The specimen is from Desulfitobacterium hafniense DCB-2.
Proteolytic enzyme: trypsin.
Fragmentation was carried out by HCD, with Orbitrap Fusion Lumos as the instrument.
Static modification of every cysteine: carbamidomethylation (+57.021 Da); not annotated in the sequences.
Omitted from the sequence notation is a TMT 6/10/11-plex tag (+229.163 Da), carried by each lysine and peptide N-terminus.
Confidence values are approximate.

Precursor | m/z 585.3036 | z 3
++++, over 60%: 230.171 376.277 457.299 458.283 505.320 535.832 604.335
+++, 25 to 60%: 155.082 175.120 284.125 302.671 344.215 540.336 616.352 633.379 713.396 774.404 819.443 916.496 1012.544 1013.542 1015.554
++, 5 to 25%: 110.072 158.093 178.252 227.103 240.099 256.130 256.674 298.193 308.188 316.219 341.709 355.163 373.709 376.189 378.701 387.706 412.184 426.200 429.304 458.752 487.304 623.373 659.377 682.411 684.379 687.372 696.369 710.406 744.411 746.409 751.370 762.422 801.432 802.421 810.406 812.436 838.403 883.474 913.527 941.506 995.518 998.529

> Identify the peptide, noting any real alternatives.
- NLM(ox)M(ox)SPGEQEK (secure, 99%)

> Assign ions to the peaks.
155.082 PG internal, 230.171 whole tag, 284.125 PGE internal, 308.188 y(3)-H2O 2+, 316.219 a(1), 344.215 b(1), 376.277 y(1), 412.184 PGEQ internal, 429.304 a(2), 457.299 b(2), 458.752 y(6) 2+, 487.304 y(2)-H2O, 505.320 y(2), 540.336 b(3)-CH4SO, 604.335 b(3), 616.352 y(3)-NH3, 633.379 y(3), 687.372 b(4)-CH4SO, 744.411 y(4)-H2O, 751.370 b(4), 762.422 y(4), 774.404 b(5)-CH4SO, 801.432 y(5)-H2O, 802.421 y(5)-NH3, 810.406 a(5), 819.443 y(5), 838.403 b(5), 916.496 y(6)

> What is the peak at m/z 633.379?
At m/z 633.379 the ion is y(3), which denotes the last 3 residues (QEK), charge 1+.

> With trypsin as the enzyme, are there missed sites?
None present.

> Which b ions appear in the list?
b1, b2, b3, b4 and b5.